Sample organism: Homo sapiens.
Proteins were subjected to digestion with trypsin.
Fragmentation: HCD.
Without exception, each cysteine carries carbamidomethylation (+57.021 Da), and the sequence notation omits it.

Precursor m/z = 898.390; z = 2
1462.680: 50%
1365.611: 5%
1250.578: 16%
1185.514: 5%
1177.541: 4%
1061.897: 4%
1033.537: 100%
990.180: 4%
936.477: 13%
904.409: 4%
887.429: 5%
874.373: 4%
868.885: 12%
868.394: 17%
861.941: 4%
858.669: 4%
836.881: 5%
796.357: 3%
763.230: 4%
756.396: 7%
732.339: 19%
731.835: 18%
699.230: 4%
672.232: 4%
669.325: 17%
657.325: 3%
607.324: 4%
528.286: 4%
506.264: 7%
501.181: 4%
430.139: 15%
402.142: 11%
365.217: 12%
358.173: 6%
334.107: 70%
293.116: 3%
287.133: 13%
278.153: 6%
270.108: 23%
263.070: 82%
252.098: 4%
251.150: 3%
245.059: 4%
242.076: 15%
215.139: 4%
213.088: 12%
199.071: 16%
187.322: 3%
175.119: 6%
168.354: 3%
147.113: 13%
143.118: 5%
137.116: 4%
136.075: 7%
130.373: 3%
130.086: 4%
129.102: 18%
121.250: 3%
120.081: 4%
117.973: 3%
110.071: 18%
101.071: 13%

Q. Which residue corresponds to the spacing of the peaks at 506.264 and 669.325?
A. The peaks are 163.061 apart, matching tyrosine (Y) with residue mass 163.063.

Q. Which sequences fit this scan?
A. M(+15.99)DAPDGCPPAVYEVMK
Probability: 0.99

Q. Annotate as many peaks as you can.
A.
1033.54 y9
263.07 b2
334.11 b3
1462.68 y13
270.11 b3-CH4SO
732.34 y13^2+ 13C
129.10 y1-H2O
731.84 y13^2+
669.33 y5
1250.58 y11
199.07 b2-CH4SO
430.14 int PDGC
147.11 y1
936.48 y8
213.09 int PD
365.22 int PPAV
136.08 imm Y
506.26 y4
278.15 y2
1365.61 y12
763.23 b7
130.09 y1-NH3
245.06 b2-H2O
657.33 int PPAVYE